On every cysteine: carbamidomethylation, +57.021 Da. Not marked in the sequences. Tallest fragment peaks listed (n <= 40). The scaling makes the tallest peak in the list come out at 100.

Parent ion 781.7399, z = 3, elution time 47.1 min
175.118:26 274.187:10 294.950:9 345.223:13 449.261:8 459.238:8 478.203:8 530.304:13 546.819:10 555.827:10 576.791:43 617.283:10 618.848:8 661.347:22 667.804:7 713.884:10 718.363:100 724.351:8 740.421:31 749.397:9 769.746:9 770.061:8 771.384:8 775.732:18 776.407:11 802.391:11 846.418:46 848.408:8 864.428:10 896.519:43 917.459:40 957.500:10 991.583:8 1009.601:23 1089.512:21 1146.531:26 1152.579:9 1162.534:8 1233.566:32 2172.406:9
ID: (+42.01)-LSGAGKAIGVLTSGGDAQGMNAAVR
Estimated confidence: high
Modifications: acetylation on the N-terminus
Elemental formula: C97H167N31O34S
Theoretical neutral mass: 2342.2012 Da
Intensity explained: 78%
Bond coverage: 14 of 24
From protein: ATP-dependent 6-phosphofructokinase, platelet type (PFKP, Q01813)
Protein's organism: Homo sapiens
Neutral mass: 2342.198 Da
Ions assigned:
175.118 26 y1
274.187 10 y2
294.950 9 none
345.223 13 y3
449.261 8 none
459.238 8 y9^2
478.203 8 none
530.304 13 y5
546.819 10 b12-H2O^2
555.827 10 b12^2
576.791 43 none
617.283 10 y13^2
618.848 8 b14-H2O^2
661.347 22 y6
667.804 7 y14^2
713.884 10 b16^2
718.363 100 y7
724.351 8 y15^2
740.421 31 b8
749.397 9 b17^2
769.746 9 none
770.061 8 none
771.384 8 none
775.732 18 precursor-H2O^3
776.407 11 none
802.391 11 y17^2
846.418 46 y8
848.408 8 none
864.428 10 none
896.519 43 b10
917.459 40 y9
957.500 10 none
991.583 8 b11-H2O
1009.601 23 b11
1089.512 21 y11
1146.531 26 y12
1152.579 9 none
1162.534 8 none
1233.566 32 y13
2172.406 9 none

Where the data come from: Source organism: Homo sapiens. Fragmentation = HCD.